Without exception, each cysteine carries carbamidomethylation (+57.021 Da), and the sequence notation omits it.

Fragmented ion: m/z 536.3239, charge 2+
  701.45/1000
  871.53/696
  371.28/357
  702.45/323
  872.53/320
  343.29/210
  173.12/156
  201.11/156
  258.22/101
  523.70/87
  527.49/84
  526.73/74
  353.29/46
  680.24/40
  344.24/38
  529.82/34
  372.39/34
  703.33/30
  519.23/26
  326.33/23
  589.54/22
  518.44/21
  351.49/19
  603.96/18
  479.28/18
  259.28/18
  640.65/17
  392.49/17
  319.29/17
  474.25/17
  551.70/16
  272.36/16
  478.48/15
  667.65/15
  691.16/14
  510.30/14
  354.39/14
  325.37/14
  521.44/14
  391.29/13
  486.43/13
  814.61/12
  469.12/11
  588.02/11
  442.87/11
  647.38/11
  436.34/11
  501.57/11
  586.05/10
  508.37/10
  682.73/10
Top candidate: TVGLPTAIATK (confidence 99%)
Formula: C48H86N12O15; Precursor error: -0.3 ppm; Bonds covered: 3 of 10; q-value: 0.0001; Measured neutral mass: 1070.633 Da; Order taken from the database: T1-V2, P5-K11
Marked peaks: 173.12 -> a2; 201.11 -> b2; 258.22 -> b3; 343.29 -> a4; 353.29 -> b4-H2O; 354.39 -> b4-H2O iso1; 371.28 -> b4; 372.39 -> b4 iso1; 527.49 -> precursor-H2O++; 701.45 -> y7; 702.45 -> y7 iso1; 871.53 -> y9; 872.53 -> y9 iso1

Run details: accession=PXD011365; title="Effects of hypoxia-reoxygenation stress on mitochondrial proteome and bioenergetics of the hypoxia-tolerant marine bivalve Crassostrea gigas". Sample species: Magallana gigas. Experimental condition: material: gill mitochondria; extract: phosphoprotein-enriched mitochondrial proteins. Proteins were subjected to digestion with trypsin. Fragment tolerance: 0.5 m/z.